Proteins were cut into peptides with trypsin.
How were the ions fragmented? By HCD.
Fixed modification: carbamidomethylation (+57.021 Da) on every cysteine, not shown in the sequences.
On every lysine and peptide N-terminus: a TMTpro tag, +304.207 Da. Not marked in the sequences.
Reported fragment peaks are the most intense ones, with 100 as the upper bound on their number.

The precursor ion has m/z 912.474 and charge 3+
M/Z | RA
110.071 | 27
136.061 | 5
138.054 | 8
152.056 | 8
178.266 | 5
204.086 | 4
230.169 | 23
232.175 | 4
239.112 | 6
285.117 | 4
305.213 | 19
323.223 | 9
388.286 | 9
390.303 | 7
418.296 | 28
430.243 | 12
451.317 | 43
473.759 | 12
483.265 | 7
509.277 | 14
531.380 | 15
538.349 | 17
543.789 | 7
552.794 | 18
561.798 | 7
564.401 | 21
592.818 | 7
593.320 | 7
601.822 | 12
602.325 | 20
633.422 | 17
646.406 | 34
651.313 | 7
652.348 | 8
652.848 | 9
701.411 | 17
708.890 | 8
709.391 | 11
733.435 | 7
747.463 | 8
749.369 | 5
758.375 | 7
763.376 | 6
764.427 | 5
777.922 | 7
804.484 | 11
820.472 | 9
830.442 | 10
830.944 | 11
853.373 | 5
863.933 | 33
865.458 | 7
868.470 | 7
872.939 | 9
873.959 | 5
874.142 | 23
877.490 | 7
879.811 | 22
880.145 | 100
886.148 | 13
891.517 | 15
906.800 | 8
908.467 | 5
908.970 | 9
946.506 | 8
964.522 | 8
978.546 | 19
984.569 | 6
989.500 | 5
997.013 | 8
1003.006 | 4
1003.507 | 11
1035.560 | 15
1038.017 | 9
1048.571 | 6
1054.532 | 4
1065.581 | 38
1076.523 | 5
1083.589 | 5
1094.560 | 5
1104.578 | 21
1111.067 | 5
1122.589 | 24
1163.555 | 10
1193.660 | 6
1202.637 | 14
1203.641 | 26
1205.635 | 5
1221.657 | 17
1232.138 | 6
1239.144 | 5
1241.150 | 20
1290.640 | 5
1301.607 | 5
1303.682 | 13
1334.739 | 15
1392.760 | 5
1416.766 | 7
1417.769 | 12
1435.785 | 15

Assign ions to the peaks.
451.317 = y1 | 564.401 = y2 | 989.500 = y6 | 1076.523 = y7 | 1163.555 = y8 | 418.296 = b1 | 531.380 = b2 | 646.406 = b3 | 733.435 = b4 | 820.472 = b5 | 877.490 = b6 | 964.522 = b7 | 1035.560 = b8 | 1122.589 = b9 | 1221.657 = b10 | 1334.739 = b11 | 1435.785 = b12 | 830.442 = b14 2+ | 873.959 = b15 2+ | 1003.006 = b18 2+ | 633.422 = y3-H3PO4 | 747.463 = y4-H3PO4 | 804.484 = y5-H3PO4 | 891.517 = y6-H3PO4 | 978.546 = y7-H3PO4 | 1065.581 = y8-H3PO4 | 1202.637 = y9-H3PO4 | 601.822 = y9-H3PO4 2+ | 1303.682 = y10-H3PO4 | 652.348 = y10-H3PO4 2+ | 1416.766 = y11-H3PO4 | 708.890 = y11-H3PO4 2+ | 749.369 = y11-NH3 2+ | 946.506 = b7-H2O | 1104.578 = b9-H2O | 1203.641 = b10-H2O | 1417.769 = b12-H2O | 777.922 = b13-H2O 2+ | 908.467 = b16-H2O 2+ | 390.303 = a1 | 1193.660 = a10 | 879.811 = parent-H3PO4 3+ | 906.800 = parent-NH3 3+ | 239.112 = internal TH | 110.071 = imm(H) | 305.213 = cleaved tag | 652.848 = y10-H3PO4 2+ isotope | 709.391 = y11-H3PO4 2+ isotope | 830.944 = b14 2+ isotope | 908.970 = b16-H2O 2+ isotope

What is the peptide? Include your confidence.
LIDSSGSASVLTHSSSGNS(+79.97)LK
Confidence: 0.99